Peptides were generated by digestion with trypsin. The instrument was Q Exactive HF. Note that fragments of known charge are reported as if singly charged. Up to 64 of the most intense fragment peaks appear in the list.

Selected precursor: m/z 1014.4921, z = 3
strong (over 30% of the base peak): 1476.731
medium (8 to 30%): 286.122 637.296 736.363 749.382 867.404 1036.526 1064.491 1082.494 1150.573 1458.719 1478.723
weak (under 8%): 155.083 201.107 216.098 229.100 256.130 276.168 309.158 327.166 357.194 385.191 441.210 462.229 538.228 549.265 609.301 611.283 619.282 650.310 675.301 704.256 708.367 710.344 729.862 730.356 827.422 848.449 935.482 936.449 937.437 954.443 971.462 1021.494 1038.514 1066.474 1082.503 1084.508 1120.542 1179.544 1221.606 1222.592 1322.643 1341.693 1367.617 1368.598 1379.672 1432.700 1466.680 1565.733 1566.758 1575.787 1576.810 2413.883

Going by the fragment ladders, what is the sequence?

Precursor record: m/z 1014.4921 | charge 3+ | neutral mass 3040.454 Da.

y ions, from the C-terminus, starting at water plus a proton (19.018):
y2 276.168: +257.150 = possibly E + K, or R + T
y 462.229: +186.061 = possibly W, or A + D, or E + G
y 549.265: +87.036 = S
y 650.310: +101.045 = T
y 749.382: +99.072 = V
y 848.449: +99.067 = V
y 935.482: +87.033 = S
y 1036.526: +101.044 = T
y 1150.573: +114.047 = N
y 1221.606: +71.033 = A
y 1322.643: +101.037 = T
y 1379.672: +57.029 = G
y 1476.731: +97.059 = P
y 1575.787: +99.056 = V
Remaining mass between the last y ion and MH+: 1465.67 = residues left unassigned

b series, read from the N-terminus, beginning at a proton (1.007):
b 538.228: +537.221 = residues left unassigned
b 637.296: +99.068 = V
b 736.363: +99.067 = V
b 867.404: +131.041 = M
b 954.443: +87.039 = S
b 1082.494: +128.051 = Q
b 1179.544: +97.050 = P
b 1367.617: +188.073 = possibly G + M, or S + T
b 1466.680: +99.063 = V
b 1565.733: +99.053 = V

The steps fix (537.221 Da)VVMSQP(188.073 Da)VVPGTANTSVVTS(186.061 Da)(257.150 Da), where a mass stands for residues that they leave open.

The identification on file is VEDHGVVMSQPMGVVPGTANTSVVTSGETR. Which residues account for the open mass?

VEDHG accounts for the 537.221 gap (calc. 537.218).
MG accounts for the 188.073 gap (calc. 188.062).
GE accounts for the 186.061 gap (calc. 186.064).
TR accounts for the 257.150 gap (calc. 257.149).
The peptide's calculated mass is 3040.459 Da.

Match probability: 0.99
What each peak is: 276.168 is y2, 462.229 is y4, 549.265 is y5, 650.310 is y6, 749.382 is y7, 848.449 is y8, 935.482 is y9, 1036.526 is y10, 1150.573 is y11, 1221.606 is y12, 1322.643 is y13, 1379.672 is y14, 1476.731 is y15, 1575.787 is y16, 538.228 is b5, 637.296 is b6, 736.363 is b7, 867.404 is b8, 954.443 is b9, 1082.494 is b10, 1179.544 is b11, 1367.617 is b13, 1466.680 is b14, 1565.733 is b15, 1458.719 is y15-H2O, 729.862 is y15-H2O^2, 730.356 is y15-NH3^2, 619.282 is b6-H2O, 1064.491 is b10-H2O, 675.301 is b13-H2O^2, 937.437 is b19-H2O^2, 609.301 is a6, 708.367 is a7, 155.083 is internal PG, 201.107 is internal PM-CO, 216.098 is internal SQ, 229.100 is internal PM, 256.130 is internal PGT, 286.122 is internal PMG, 327.166 is internal PGTA, 385.191 is internal PMGV, 441.210 is internal PGTAN